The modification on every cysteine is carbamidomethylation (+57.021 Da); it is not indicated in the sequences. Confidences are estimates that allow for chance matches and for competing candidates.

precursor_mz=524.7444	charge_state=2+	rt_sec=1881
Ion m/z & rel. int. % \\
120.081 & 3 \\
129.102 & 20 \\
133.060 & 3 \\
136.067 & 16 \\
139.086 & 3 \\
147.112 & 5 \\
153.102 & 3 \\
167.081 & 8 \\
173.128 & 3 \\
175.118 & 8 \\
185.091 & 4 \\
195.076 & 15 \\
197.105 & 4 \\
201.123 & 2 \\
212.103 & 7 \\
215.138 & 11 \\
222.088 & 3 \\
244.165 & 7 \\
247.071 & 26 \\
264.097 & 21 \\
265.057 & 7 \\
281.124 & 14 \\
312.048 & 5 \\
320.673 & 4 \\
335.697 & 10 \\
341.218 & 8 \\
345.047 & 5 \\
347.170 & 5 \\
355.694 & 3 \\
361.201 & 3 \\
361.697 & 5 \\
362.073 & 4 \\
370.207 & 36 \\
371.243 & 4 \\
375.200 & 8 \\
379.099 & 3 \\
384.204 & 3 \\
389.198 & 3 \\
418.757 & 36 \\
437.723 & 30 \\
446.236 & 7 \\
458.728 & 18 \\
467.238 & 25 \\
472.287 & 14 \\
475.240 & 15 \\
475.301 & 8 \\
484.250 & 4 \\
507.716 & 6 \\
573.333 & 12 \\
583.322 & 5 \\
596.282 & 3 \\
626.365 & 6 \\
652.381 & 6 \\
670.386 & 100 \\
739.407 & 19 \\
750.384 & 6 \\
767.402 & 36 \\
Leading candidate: NPS[+79.9663]PTTRPV (99%)
Formula: C41H70N13O17P
Theoretical neutral mass: 1047.4750 Da
Mass error: -0.7 ppm
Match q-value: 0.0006
Source protein: Cip1-interacting zinc finger protein (CIZ1, Q9ULV3)
Location: 836-844
Taxon: Homo sapiens
Residues whose order the peaks leave open: N1-P2, P8-V9
Peak annotations: y6 = 670.386; y7-H3PO4^2+ = 370.207; y7-H3PO4 = 739.407; b2-NH3 = 195.076; b3-H3PO4 = 281.124; y4 = 472.287; y5 = 573.333; y2 = 215.138; y6^2+ = 335.697; b2 = 212.103; y6-H2O = 652.381; y3 = 371.243; b3-NH3 = 362.073; b3 = 379.099

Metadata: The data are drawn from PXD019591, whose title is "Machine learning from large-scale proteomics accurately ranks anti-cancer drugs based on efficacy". Source species: Homo sapiens. Sample conditions: material: cancer cell line. Proteins were digested with trypsin. Spectrometer: Q Exactive Plus.